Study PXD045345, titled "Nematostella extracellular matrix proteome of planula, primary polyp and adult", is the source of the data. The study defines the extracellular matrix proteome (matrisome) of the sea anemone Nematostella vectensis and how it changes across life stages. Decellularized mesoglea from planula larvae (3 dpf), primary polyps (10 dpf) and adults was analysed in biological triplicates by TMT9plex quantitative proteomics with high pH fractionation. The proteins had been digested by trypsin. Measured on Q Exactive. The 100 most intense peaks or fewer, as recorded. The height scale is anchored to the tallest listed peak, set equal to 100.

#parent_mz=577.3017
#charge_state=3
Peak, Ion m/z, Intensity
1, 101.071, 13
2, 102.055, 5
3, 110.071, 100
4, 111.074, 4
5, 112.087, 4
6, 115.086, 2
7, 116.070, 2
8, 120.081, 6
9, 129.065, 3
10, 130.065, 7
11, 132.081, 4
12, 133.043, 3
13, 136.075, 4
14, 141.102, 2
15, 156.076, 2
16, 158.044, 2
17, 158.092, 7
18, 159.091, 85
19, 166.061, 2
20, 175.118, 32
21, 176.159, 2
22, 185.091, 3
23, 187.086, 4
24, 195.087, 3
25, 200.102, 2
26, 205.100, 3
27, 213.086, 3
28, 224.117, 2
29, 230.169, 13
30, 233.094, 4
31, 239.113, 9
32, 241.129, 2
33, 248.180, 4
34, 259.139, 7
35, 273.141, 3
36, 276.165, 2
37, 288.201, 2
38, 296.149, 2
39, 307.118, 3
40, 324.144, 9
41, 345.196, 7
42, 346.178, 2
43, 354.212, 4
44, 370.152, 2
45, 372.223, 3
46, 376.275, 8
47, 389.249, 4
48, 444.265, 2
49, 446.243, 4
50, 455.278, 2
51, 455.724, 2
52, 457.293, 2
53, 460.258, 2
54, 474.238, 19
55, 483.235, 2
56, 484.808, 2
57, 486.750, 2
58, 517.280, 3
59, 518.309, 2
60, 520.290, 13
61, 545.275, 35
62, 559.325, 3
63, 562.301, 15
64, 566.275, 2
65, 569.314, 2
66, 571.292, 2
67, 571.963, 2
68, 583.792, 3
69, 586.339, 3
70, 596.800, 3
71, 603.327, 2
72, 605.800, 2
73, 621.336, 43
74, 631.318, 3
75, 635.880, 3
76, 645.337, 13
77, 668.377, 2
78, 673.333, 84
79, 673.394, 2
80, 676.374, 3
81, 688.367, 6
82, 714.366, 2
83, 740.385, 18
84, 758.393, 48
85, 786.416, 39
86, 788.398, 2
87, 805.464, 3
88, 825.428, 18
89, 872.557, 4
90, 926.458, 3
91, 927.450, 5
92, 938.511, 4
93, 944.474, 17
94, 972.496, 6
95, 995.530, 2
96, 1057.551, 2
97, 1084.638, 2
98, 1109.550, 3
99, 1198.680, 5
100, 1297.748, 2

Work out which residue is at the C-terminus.
R (arginine).

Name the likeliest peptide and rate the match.
* [TMT6plex]-DEAQIWHTMLTR, 0.99

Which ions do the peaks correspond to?
| m/z | ion |
|---|---|
| 101.071 | immonium Q |
| 102.055 | immonium E |
| 110.071 | immonium H |
| 111.074 | immonium H+i |
| 112.087 | immonium R-NH3 |
| 158.092 | y1-NH3 |
| 159.091 | immonium W |
| 175.118 | y1 |
| 200.102 | int AQ |
| 205.100 | int TM-CO |
| 230.169 | intact tag |
| 233.094 | int TM |
| 239.113 | int HT |
| 259.139 | y2-NH3 |
| 276.165 | y2 |
| 296.149 | int WH-CO |
| 324.144 | int WH |
| 345.196 | b1 |
| 346.178 | int TML |
| 370.152 | int HTM |
| 372.223 | y3-NH3 |
| 389.249 | y3 |
| 446.243 | a2 |
| 474.238 | b2 |
| 483.235 | int HTML |
| 517.280 | a3 |
| 520.290 | y4 |
| 545.275 | b3 |
| 571.292 | precursor-H2O(3+) |
| 596.800 | b8-H2O(2+) |
| 603.327 | y5-H2O |
| 605.800 | b8(2+) |
| 621.336 | y5 |
| 645.337 | a4 |
| 673.333 | b4 |
| 740.385 | y6-H2O |
| 758.393 | y6 |
| 786.416 | b5 |
| 926.458 | y7-H2O |
| 927.450 | y7-NH3 |
| 944.474 | y7 |
| 972.496 | b6 |
| 1057.551 | y8 |
| 1109.550 | b7 |

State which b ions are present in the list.
b1, b2, b3, b4, b5, b6, b7 and b8.

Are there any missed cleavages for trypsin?
No missed sites.